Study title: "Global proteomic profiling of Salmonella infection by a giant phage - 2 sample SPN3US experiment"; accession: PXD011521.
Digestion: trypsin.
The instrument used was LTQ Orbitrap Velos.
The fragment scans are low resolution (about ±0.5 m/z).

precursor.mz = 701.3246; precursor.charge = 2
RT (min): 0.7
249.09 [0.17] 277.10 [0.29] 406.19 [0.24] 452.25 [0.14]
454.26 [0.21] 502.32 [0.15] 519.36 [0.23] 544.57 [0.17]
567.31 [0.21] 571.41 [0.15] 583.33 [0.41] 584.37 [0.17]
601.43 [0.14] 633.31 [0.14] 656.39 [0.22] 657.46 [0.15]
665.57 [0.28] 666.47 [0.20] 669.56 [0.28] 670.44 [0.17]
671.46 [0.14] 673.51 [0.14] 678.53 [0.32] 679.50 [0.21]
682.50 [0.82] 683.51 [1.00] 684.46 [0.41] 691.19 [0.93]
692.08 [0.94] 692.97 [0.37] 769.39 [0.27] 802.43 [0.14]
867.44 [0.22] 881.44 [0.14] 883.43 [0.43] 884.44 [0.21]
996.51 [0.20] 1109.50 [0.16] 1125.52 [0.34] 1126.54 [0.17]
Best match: FEELNSTE[Methyl]YQK (60%)
Explained peaks: 682.50 is y5 | 769.39 is y6 | 883.43 is y7 | 996.51 is y8 | 1125.52 is y9 | 277.10 is b2 | 406.19 is b3 | 519.36 is b4 | 633.31 is b5 | 1109.50 is b9-H2O | 249.09 is a2 | 692.08 is p-H2O++ | 884.44 is y7 iso1 | 1126.54 is y9 iso1